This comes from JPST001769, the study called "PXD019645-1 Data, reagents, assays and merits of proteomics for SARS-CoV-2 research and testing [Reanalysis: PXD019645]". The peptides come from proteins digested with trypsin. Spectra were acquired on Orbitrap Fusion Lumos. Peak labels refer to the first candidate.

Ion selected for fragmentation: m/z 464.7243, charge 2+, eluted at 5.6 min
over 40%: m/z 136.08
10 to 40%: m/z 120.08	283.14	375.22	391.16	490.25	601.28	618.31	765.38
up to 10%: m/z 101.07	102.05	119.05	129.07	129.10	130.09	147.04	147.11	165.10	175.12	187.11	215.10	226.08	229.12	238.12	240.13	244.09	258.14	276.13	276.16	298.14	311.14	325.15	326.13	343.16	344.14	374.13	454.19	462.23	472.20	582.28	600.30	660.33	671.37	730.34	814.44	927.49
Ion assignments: 101.07 is imm(Q); 102.05 is imm(E); 120.08 is imm(F); 129.10 is y1-H2O; 130.09 is y1-NH3; 136.08 is imm(Y); 147.11 is y1; 187.11 is internal DV-CO; 215.10 is internal DV; 229.12 is internal VE; 244.09 is internal QD; 258.14 is y2-H2O; 283.14 is a2; 311.14 is b2; 326.13 is internal DVE-H2O; 343.16 is internal QDV; 344.14 is internal DVE; 375.22 is y3; 391.16 is internal FQD; 472.20 is internal QDVE; 490.25 is y4; 600.30 is y5-H2O; 601.28 is y5-NH3; 618.31 is y5; 765.38 is y6
Rank 1: YFQDVEK
Reliability: firm
Runners-up: none found
Modifications: none; Precursor error: +0.3 ppm; Bonds covered: 5 of 6; Observed mass: 927.434 Da; Order taken from the database: V5-E6